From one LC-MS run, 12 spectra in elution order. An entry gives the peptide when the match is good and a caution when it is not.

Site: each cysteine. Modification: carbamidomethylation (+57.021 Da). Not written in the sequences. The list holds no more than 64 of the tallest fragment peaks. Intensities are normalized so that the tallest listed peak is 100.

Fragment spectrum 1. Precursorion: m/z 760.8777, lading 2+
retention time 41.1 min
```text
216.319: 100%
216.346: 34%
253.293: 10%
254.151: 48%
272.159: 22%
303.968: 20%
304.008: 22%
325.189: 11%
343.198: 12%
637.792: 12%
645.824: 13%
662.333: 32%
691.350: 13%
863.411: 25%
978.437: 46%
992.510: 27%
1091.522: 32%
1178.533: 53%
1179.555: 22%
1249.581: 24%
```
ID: ASLASLDSNPSTTEK (90%)
Protein: Dedicator of cytokinesis 10 (DOCK10, E1B7C4) | Measured neutral mass: 1519.741 Da
Peak assignments: 254.151 is b3-H2O, 272.159 is b3, 325.189 is b4-H2O, 343.198 is b4, 662.333 is y6, 863.411 is y8, 978.437 is y9, 1091.522 is y10, 1178.533 is y11, 1249.581 is y12

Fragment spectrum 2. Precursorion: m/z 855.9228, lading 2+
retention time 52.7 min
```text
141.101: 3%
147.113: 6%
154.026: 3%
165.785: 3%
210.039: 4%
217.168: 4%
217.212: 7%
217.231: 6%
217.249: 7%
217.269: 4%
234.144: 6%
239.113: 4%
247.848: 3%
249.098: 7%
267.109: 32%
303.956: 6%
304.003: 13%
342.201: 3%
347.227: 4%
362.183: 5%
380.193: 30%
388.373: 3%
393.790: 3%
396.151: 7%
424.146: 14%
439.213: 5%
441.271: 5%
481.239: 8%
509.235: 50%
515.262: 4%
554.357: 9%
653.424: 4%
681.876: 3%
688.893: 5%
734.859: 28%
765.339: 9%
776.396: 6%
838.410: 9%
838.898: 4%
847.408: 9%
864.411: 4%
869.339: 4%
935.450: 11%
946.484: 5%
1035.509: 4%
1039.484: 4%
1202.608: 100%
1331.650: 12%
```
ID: LEHEPAVAVCEELSK (99%)
Protein: A-kinase anchoring protein 12 (AKAP12, A0A3Q1MSB2) | Measured neutral mass: 1709.831 Da
Peak assignments: 147.113 is y1, 234.144 is y2, 239.113 is EH-CO internal, 249.098 is EH-H2O internal, 267.109 is EH internal, 347.227 is y3, 362.183 is b3-H2O, 380.193 is b3, 396.151 is EHE internal, 481.239 is a4, 509.235 is b4, 734.859 is y13²⁺, 765.339 is y6, 776.396 is b7, 847.408 is parent-NH3²⁺, 864.411 is y7, 935.450 is y8, 1202.608 is y11, 1331.650 is y12

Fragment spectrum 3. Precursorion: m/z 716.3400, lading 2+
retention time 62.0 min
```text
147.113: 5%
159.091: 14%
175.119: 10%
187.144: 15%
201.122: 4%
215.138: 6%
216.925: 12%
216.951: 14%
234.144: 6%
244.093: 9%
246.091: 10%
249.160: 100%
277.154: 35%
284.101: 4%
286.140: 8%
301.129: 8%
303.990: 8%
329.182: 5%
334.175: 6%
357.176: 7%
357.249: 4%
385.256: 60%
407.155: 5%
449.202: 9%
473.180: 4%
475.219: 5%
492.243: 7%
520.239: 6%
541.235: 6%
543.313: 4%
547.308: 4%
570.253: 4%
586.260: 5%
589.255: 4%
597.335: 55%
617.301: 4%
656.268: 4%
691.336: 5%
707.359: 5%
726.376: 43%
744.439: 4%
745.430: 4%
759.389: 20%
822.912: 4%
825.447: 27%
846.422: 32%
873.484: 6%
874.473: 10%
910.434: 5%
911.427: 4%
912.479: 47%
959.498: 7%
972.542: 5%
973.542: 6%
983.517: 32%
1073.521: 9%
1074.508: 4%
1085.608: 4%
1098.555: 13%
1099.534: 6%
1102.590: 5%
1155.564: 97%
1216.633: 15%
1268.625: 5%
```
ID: GDWNLSPDAEISK (90%)
Protein: D-aspartate oxidase (DDO, P31228) | Measured neutral mass: 1430.665 Da
Peak assignments: 147.113 is y1, 159.091 is W immonium, 234.144 is y2, 473.180 is b4, 547.308 is y5, 586.260 is b5, 656.268 is b6-NH3, 759.389 is y7, 846.422 is y8, 959.498 is y9
Likely interfering peptide: YLGDASVEPDPLR, charge 2, m/z 716.36; its peaks: 175.119 is y1, 277.154 is b2, 334.175 is b3, 385.256 is y3, 449.202 is b4, 520.239 is b5, 597.335 is y5, 726.376 is y6, 825.447 is y7, 912.479 is y8, 983.517 is y9, 1155.564 is y11

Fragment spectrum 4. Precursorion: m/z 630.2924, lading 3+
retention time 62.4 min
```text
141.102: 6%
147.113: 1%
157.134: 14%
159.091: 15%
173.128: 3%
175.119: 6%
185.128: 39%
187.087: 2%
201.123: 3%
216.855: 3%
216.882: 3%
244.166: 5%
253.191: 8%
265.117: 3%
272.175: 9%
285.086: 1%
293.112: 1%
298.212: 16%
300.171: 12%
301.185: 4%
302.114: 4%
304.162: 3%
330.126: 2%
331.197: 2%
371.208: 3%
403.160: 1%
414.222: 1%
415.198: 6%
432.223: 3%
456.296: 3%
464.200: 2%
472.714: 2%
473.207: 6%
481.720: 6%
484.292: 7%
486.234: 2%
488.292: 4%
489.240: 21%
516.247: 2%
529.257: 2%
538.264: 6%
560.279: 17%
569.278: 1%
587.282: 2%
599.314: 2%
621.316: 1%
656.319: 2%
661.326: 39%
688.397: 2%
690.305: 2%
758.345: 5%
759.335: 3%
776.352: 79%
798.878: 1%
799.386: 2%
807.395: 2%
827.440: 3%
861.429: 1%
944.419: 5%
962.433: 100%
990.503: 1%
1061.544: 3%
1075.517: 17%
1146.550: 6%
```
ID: YEAPDHWYPQDLQAR (90%)
Measured neutral mass: 1887.855 Da
Peak assignments: 159.091 is W immonium, 175.119 is y1, 265.117 is a2, 293.112 is b2, 414.222 is y7²⁺, 798.878 is y13²⁺, 799.386 is y13²⁺ iso1, 827.440 is y7, 990.503 is y8
Likely interfering peptide: LAIWDTAGQER, charge 2, m/z 630.32; its peaks: 185.128 is b2, 298.212 is b3, 304.162 is y2, 432.223 is y3, 484.292 is b4, 489.240 is y4, 560.279 is y5, 661.326 is y6, 776.352 is y7, 962.433 is y8, 1075.517 is y9, 1146.550 is y10

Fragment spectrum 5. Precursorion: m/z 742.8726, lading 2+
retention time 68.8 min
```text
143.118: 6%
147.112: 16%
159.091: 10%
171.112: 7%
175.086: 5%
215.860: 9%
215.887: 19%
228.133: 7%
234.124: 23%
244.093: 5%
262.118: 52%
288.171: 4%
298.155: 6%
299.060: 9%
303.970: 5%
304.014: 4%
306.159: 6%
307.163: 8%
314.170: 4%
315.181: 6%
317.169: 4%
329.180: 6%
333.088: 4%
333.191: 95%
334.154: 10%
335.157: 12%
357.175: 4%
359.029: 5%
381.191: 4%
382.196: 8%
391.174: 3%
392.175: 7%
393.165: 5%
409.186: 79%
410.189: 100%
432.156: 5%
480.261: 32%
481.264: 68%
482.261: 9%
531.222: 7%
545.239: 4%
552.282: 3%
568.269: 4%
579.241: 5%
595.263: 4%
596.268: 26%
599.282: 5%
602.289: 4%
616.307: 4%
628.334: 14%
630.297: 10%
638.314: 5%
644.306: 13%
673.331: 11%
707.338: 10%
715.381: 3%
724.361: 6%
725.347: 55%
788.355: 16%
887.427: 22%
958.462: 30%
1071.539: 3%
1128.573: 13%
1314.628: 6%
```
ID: VAGEGLAVDYTFSR (90%)
Protein: AP-3 complex subunit beta (AP3B2, A0AAA9TVL0) | Measured neutral mass: 1483.731 Da
Peak assignments: 143.118 is a2, 171.112 is b2, 228.133 is b3, 329.180 is a4, 357.175 is b4, 673.331 is y5, 788.355 is y6, 887.427 is y7, 958.462 is y8, 1071.539 is y9, 1128.573 is y10, 1314.628 is y12

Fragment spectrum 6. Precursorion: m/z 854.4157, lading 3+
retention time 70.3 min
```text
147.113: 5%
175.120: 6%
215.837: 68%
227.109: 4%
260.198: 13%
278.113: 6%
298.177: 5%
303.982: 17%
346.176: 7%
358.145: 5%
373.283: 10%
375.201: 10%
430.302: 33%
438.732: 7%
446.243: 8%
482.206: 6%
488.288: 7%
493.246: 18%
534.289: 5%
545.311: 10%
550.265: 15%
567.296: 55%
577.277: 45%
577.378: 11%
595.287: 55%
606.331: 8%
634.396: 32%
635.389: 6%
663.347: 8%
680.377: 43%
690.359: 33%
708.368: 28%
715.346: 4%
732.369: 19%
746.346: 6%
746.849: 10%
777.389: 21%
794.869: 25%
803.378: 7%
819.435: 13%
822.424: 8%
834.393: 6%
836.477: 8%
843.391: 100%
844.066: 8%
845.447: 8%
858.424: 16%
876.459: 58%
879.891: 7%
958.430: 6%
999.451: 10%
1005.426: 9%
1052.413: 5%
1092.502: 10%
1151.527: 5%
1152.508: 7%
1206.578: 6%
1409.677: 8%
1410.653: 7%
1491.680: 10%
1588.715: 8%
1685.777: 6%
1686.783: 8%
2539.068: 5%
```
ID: HQATEPIVPPPLEFSDSESSTHR (90%)
Protein: Synemin (SYNM, E1BIS6) | Measured neutral mass: 2560.225 Da
Peak assignments: 175.120 is y1, 438.732 is b8²⁺, 746.346 is y13²⁺, 746.849 is y13²⁺ iso1, 777.389 is b7, 794.869 is y14²⁺, 803.378 is y7, 822.424 is b15²⁺, 834.393 is y15-H2O²⁺, 843.391 is y15²⁺, 876.459 is b8, 1005.426 is y9, 1152.508 is y10, 1491.680 is y13, 1588.715 is y14, 1685.777 is y15, 1686.783 is y15 iso1

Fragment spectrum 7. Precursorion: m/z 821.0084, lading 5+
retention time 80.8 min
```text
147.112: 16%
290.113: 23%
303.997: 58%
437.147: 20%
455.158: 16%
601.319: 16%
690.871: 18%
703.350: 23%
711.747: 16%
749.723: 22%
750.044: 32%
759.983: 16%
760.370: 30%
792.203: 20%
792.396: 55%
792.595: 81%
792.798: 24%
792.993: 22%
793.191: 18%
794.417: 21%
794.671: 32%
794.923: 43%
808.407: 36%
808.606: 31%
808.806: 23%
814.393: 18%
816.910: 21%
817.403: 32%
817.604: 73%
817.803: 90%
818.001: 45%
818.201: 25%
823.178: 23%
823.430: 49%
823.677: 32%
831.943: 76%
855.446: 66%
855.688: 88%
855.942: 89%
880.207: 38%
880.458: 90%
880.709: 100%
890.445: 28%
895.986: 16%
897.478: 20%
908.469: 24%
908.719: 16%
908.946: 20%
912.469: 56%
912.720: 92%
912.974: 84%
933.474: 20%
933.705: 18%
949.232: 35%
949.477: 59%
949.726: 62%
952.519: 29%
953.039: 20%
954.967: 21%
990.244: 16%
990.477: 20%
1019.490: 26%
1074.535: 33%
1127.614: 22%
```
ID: GSYM[+15.9949]EVEDNRSQVETDDLILKPGVVHVIDIDRGEEK (60%) / other (40%)
Measured neutral mass: 4100.006 Da
Peak assignments: 147.112 is y1, 290.113 is b3-H2O, 437.147 is b4-H2O, 455.158 is b4, 817.403 is parent-H2O⁵⁺, 817.604 is parent-NH3⁵⁺, 817.803 is parent-NH3⁵⁺ iso1, 818.001 is parent-NH3⁵⁺ iso2, 818.201 is parent-NH3⁵⁺ iso3, 823.430 is y15-NH3²⁺, 831.943 is y15²⁺, 895.986 is y16²⁺, 952.519 is y17²⁺, 1074.535 is y9

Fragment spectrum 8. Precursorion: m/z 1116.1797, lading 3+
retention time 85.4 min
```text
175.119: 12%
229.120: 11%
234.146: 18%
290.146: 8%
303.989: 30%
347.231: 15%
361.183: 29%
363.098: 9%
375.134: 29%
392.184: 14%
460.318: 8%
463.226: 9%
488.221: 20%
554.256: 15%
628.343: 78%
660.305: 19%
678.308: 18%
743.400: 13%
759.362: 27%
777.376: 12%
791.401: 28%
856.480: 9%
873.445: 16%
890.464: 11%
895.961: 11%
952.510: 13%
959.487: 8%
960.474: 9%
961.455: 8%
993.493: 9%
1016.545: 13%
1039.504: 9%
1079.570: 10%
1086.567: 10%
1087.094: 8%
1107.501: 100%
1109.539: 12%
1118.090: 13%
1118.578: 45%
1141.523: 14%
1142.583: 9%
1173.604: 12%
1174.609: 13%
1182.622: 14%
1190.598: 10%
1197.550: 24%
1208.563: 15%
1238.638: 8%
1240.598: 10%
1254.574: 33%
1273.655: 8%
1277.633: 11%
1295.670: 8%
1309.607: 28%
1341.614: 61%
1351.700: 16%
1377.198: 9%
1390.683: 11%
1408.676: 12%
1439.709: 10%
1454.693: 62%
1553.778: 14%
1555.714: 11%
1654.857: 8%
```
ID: MQDLPEESALEQQEYFVTTPGTEMSETQK (90%)
Protein: Ankyrin 2 (ANK2, A0AAA9T728) | Measured neutral mass: 3345.517 Da
Peak assignments: 375.134 is b3, 488.221 is b4, 554.256 is y10²⁺, 1107.501 is y10, 1208.563 is y11, 1309.607 is y12, 1390.683 is y13-H2O, 1408.676 is y13, 1555.714 is y14
Likely interfering peptide: DLYANTVLSGGTTM[+15.9949]YPGIADR, charge 2, m/z 1116.04; its peaks: 175.119 is y1, 229.120 is b2, 290.146 is y2, 361.183 is y3, 392.184 is b3, 628.343 is y6, 890.464 is b8, 1341.614 is y13, 1553.778 is y15

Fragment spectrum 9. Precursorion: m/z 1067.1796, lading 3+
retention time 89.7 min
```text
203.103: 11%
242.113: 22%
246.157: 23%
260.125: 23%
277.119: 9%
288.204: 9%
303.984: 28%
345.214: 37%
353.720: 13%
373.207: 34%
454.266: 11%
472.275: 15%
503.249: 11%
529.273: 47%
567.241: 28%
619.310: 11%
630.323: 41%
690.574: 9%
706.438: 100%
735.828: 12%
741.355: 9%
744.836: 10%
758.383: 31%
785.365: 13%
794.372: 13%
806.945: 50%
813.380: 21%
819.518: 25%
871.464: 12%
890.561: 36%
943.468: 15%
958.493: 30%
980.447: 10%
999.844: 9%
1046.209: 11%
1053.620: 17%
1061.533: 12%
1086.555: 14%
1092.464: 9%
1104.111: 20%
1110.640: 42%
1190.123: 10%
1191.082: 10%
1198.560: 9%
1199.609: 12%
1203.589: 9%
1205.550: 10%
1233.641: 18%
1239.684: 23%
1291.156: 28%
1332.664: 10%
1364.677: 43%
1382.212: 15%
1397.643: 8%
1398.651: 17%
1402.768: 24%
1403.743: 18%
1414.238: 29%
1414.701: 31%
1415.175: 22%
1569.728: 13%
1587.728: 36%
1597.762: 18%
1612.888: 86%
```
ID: FVPPGEGEPGAGDAGLEGSFELQSLQTPADAR (90%)
Protein: Kelch repeat and BTB domain containing 11 (KBTBD11, E1BF13) | Measured neutral mass: 3198.517 Da
Peak assignments: 246.157 is y2, 529.273 is y5, 630.323 is y6, 741.355 is y7-NH3, 758.383 is y7, 813.380 is b8, 871.464 is y8, 958.493 is y9, 1086.555 is y10
Likely interfering peptide: TTGIVM[+15.9949]DSGDGVTHTVPIYEGYALPHAILR, charge 3, m/z 1067.21; its peaks: 203.103 is b2, 260.125 is b3, 288.204 is y2, 373.207 is b4, 472.275 is b5, 619.310 is b6, 706.438 is y6, 819.518 is y7, 890.561 is y8, 1053.620 is y9, 1110.640 is y10, 1239.684 is y11, 1587.728 is b16, 1612.888 is y14

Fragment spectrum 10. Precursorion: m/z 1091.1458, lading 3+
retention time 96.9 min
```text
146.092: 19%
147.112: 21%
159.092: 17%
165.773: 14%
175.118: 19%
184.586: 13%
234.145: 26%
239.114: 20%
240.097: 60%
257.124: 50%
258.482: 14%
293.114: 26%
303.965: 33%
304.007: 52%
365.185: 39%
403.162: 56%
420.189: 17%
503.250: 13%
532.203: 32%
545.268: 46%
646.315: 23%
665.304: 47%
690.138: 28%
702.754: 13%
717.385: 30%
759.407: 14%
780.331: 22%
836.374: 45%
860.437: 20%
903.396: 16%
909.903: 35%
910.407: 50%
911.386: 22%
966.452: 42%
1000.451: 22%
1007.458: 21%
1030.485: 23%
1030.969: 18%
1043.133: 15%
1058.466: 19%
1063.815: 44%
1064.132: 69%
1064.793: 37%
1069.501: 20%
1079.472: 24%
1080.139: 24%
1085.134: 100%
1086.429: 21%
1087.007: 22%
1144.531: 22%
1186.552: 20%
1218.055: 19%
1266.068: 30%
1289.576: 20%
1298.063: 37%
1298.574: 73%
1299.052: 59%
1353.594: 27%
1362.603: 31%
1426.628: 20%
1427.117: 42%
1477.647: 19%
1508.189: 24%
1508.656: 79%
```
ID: QQYEQCM[+15.9949]DLQLFYRDTEQVDNWMSK (99%)
Protein: Spectrin alpha chain, non-erythrocytic 1 (SPTAN1, A0A3Q1N827) | Measured neutral mass: 3270.416 Da
Peak assignments: 147.112 is y1, 159.092 is W immonium, 234.145 is y2, 239.114 is b2-H2O, 240.097 is b2-NH3, 257.124 is b2, 293.114 is YE internal, 365.185 is y3, 403.162 is b3-NH3, 420.189 is b3, 532.203 is b4-NH3, 665.304 is y5, 780.331 is y6, 836.374 is y13²⁺, 909.903 is y14²⁺, 910.407 is y14²⁺ iso1, 966.452 is y15²⁺, 1007.458 is y8, 1030.485 is y16²⁺, 1085.134 is parent-H2O³⁺, 1087.007 is y17²⁺, 1144.531 is y18²⁺, 1218.055 is y19²⁺, 1266.068 is y20-CH4SO²⁺, 1298.063 is y20²⁺, 1298.574 is y20²⁺ iso1, 1353.594 is y21-NH3²⁺, 1426.628 is y22²⁺, 1508.656 is y12

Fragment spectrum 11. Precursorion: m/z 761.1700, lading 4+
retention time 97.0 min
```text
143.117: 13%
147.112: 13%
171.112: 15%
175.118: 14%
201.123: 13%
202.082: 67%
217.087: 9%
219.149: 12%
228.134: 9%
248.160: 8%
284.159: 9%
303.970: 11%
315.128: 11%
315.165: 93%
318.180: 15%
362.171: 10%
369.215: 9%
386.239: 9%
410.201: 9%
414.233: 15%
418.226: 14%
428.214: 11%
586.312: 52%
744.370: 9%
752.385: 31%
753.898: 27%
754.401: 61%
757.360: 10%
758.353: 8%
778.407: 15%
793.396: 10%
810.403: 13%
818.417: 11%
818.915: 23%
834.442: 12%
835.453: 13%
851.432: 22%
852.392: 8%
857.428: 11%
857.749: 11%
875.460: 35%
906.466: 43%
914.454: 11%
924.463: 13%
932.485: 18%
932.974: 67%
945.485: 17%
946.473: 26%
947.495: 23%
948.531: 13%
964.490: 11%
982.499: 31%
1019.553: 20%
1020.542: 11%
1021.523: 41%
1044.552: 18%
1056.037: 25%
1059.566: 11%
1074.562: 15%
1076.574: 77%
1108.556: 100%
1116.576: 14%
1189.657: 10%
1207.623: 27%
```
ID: SLTIQVIPIQAHQVVDGAPPALETSLDTK (90%)
Protein: Glial fibrillary acidic protein (GFAP, A0A3Q1MHT3) | Measured neutral mass: 3040.651 Da
Peak assignments: 147.112 is y1, 201.123 is b2, 248.160 is y2, 284.159 is b3-H2O, 586.312 is y11²⁺, 793.396 is y7, 906.466 is y8, 1074.562 is y10, 1189.657 is b23²⁺
Likely interfering peptide: SNLVSGLVM[+15.9949]SIEEK, charge 2, m/z 761.40; its peaks: 202.082 is b2, 315.165 is b3, 414.233 is b4, 1021.523 is y9, 1108.556 is y10, 1207.623 is y11

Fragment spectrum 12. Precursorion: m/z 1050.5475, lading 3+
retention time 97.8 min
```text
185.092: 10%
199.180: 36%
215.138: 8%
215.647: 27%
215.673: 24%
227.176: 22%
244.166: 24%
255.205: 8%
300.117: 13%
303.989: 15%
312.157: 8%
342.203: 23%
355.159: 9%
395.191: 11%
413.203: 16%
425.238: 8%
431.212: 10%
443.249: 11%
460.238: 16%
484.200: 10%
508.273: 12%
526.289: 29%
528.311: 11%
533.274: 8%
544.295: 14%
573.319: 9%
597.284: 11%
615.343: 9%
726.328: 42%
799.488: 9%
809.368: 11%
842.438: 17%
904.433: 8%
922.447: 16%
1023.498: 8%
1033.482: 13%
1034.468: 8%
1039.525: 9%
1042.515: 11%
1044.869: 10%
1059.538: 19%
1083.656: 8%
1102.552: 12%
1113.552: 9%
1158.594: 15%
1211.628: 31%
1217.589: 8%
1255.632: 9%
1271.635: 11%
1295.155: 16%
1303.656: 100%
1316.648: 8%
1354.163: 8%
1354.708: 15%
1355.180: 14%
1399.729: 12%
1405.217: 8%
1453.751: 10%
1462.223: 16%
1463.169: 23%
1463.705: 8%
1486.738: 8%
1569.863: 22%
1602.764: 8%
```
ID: LLDTTPSPVVFCHNDIQEGNILLLSEPK (90%)
Protein: Ethanolamine kinase (CHKB, A0A3Q1MPV1) | Measured neutral mass: 3148.621 Da
Peak assignments: 185.092 is PS internal, 199.180 is a2, 227.176 is b2, 244.166 is y2, 342.203 is b3, 425.238 is b4-H2O, 431.212 is LDTT internal, 443.249 is b4, 460.238 is y4, 526.289 is b5-H2O, 544.295 is b5, 573.319 is y5, 799.488 is y7, 1044.869 is parent-NH3³⁺, 1083.656 is y10, 1113.552 is y19²⁺, 1211.628 is y21²⁺, 1295.155 is y23-NH3²⁺, 1303.656 is y23²⁺, 1453.751 is b26²⁺, 1462.223 is y26²⁺

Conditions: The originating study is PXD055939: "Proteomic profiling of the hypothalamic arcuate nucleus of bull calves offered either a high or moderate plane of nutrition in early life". In terms of species, the sample is from Bos taurus. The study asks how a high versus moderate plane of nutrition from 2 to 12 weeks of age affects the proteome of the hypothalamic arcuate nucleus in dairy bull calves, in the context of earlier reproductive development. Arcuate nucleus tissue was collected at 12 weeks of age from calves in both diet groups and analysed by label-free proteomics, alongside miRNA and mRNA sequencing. Recorded for this sample: material: hypothalamic arcuate nucleus. The digestion used trypsin. For these measurements the instrument was Q Exactive HF and fragmentation was done by HCD.